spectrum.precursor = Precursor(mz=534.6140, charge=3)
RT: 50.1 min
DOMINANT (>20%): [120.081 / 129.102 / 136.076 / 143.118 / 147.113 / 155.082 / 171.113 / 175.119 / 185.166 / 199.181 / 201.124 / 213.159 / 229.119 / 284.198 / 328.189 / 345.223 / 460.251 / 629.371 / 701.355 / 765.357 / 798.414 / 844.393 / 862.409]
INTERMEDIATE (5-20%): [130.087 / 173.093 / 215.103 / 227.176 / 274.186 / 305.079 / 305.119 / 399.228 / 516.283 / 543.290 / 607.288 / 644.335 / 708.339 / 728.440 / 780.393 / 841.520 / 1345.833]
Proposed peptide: AVLVDLEPGTM[+15.9949]DAVR
Posterior probability: 0.99
Not ruled out: nothing close
Mods: oxidation on M11
Theoretical neutral mass: 1600.8131 Da
Mass error: +4.4 ppm
Matched intensity: 51%
Cleavages seen: 10 of 14
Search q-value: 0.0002
From protein: Tubulin beta chain (SMACR_00640, A0A8S8ZB69)
Precursor neutral mass: 1600.820 Da
Stretches of unproven order: A1-V2, V4-E7
Fragment assignments: 143.118 -> a2 | 171.113 -> b2 | 175.119 -> y1 | 274.186 -> y2 | 284.198 -> b3 | 328.189 -> internal-LVD | 345.223 -> y3 | 460.251 -> y4 | 543.290 -> y5-CH4SO | 607.288 -> y5 | 644.335 -> y6-CH4SO | 701.355 -> y7-CH4SO | 708.339 -> y6 | 765.357 -> y7 | 798.414 -> y8-CH4SO | 844.393 -> y8-H2O | 862.409 -> y8

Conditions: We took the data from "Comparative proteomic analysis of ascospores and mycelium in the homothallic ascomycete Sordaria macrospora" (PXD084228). The sample analysed here came from Sordaria macrospora. The proteins underwent trypsin digestion. Fragmentation by HCD; spectra measured on Q Exactive HF.